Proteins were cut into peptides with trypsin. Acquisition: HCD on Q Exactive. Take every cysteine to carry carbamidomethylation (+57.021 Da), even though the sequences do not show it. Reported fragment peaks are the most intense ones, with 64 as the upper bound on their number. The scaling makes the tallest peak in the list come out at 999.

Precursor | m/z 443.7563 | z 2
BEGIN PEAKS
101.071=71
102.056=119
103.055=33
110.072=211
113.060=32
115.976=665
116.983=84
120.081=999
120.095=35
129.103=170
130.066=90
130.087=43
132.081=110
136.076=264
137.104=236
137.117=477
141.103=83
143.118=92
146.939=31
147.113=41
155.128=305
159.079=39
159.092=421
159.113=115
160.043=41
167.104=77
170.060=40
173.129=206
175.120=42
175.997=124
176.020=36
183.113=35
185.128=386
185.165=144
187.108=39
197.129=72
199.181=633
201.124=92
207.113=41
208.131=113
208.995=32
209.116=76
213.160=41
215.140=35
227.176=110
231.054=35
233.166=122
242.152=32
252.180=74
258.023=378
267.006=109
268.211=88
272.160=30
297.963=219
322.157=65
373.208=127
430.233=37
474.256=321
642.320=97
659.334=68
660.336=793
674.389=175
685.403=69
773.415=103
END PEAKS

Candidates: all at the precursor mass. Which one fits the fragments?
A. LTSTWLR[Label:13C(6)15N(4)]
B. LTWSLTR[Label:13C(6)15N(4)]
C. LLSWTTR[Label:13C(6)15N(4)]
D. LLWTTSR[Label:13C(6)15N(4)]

Choice D, LLWTTSR[Label:13C(6)15N(4)].

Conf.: 0.99
Peaks accounted for: y5 (660.336); a2 (199.181); imm. W (159.092); y1 (185.128); y4 (474.256); y3 (373.208); b2 (227.176); y6 (773.415); y5-H2O (642.320); y5-NH3++ (322.157); y2 (272.160)